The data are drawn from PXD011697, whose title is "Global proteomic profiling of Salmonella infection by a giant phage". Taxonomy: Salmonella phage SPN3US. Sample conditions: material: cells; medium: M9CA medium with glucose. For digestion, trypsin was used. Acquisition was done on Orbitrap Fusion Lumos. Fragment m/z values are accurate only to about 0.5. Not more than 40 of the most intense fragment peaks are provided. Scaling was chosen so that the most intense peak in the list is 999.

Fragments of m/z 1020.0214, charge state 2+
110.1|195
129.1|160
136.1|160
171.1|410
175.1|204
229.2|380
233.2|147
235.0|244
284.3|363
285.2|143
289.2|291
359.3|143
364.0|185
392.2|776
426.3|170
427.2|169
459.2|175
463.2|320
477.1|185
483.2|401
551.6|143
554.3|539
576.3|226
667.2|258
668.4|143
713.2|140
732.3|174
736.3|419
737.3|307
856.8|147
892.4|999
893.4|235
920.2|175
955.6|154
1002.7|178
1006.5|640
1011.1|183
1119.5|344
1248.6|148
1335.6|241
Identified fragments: 110.1 is Imm-H; 136.1 is Imm-Y; 175.1 is y1; 229.2 is b2; 289.2 is y3; 364.0 is a3; 392.2 is b3; 426.3 is y4; 463.2 is b4; 483.2 is y5; 554.3 is y6; 576.3 is b5; 667.2 is y7; 668.4 is y7 isotope; 732.3 is y14 2+; 892.4 is y9; 893.4 is y9 isotope; 1006.5 is y10; 1011.1 is precursor-H2O 2+; 1119.5 is y11; 1248.6 is y12; 1335.6 is y13
Proposed peptides:
  VEYALQSQ(+0.98)INPQLAGHGGR, probability 98%
Modifications: deamidation on Q8 | Elemental formula: C88H139N27O29 | Calculated mass: 2038.0232 Da | Mass error: +2.5 ppm | Matched intensity: 65% | Bond coverage: 15 of 18 | Measured neutral mass: 2038.028 Da